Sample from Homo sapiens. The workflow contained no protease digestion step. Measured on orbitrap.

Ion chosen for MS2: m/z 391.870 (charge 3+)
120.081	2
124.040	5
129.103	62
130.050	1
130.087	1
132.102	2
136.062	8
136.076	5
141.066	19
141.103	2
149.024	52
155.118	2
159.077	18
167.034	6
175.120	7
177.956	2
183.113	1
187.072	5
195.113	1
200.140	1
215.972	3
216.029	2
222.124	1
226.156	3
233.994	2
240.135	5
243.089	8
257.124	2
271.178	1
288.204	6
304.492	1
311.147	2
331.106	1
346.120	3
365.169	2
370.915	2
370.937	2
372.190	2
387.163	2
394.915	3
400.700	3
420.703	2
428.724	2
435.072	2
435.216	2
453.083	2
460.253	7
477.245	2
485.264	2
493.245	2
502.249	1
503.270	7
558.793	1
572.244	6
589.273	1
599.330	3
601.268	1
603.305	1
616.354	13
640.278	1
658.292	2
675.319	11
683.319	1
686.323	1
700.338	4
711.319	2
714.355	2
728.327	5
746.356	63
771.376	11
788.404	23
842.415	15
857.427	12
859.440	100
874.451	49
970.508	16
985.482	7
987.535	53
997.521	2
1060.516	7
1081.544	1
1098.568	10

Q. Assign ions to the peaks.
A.
y1 +L: 132.102
y2 +R: 288.204
y4 +GD: 460.253
y5 +R: 616.354
y7 +GD: 788.404
y8 +A: 859.440
y9 +K: 987.535
y10^2 +E: 558.793
b2 +GE: 187.072
b7: 714.355
b8 +G: 771.376
y2-NH3: 271.178
y5-NH3: 599.330
y8-NH3: 842.415
y9-NH3: 970.508
y9-H2O^2: 485.264
y10-H2O: 1098.568
a2: 159.077
internal KA: 200.140
internal KAGD: 372.190

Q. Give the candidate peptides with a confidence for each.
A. GEKAGDRGDRL, confident

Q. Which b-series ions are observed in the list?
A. b2, b7 and b8.

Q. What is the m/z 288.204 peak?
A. Ion: y2. m/z: 288.204. Corresponds to the last 2 residues (RL), charge 1+.

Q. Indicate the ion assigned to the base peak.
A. m/z 859.440 is y8: the last 8 residues (AGDRGDRL), charge 1+.